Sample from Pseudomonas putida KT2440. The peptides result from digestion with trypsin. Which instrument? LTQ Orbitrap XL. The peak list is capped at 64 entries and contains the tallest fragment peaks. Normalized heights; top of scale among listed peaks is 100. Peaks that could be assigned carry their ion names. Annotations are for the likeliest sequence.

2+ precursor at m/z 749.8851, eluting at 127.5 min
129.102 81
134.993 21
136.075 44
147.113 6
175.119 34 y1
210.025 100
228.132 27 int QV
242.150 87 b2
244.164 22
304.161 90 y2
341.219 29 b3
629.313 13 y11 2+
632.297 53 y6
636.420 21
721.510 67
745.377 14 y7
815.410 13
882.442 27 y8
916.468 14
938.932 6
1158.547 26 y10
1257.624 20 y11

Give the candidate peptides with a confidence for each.
LQVFEHLGGVDER
Assignment confidence: very strong

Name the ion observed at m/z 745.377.
The peak at m/z 745.377 belongs to y7, i.e. the last 7 residues (LGGVDER), charge 1+.